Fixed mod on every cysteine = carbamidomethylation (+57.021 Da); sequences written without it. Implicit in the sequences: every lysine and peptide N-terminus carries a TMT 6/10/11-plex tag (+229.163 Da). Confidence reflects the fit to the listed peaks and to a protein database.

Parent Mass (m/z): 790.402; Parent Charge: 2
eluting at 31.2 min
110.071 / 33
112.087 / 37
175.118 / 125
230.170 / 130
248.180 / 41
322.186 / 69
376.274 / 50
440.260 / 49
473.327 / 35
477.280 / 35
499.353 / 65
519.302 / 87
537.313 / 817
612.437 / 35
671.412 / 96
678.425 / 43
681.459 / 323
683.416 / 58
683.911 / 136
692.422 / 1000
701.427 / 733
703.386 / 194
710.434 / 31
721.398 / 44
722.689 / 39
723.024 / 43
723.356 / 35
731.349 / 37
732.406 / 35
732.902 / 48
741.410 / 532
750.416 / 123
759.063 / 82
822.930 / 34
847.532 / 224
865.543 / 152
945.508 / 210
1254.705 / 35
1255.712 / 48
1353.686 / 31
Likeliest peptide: LRLS[Phospho]PS[Phospho]PPPAR 99%
PTMs: phosphorylation on S4 and phosphorylation on S6
Calculated mass: 1578.7887 Da
Cleavages seen: 5 of 10
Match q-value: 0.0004
Protein's organism: Danio rerio
Precursor neutral mass: 1578.789 Da
Order not fixed by the main ion series: L1-R2, S4-S6, P8-A10
Matched peaks: 537.313 y5 | 741.410 precursor-H3PO4++ | 681.459 b4-H3PO4 | 945.508 b6-H3PO4 | 703.386 y7-H3PO4 | 230.170 intact tag | 175.118 y1 | 499.353 b2 | 440.260 y4 | 112.087 imm R-NH3 | 612.437 b3

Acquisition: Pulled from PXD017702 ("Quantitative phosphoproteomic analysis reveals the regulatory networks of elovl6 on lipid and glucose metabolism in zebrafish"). The sample material stems from Danio rerio. Sample details: material: liver; extract: IMAC phosphopeptide enrichment; tmt mix: wild type and elovl6 knockout livers. Proteolytic enzyme: trypsin. Instrument: Q Exactive Plus, HCD.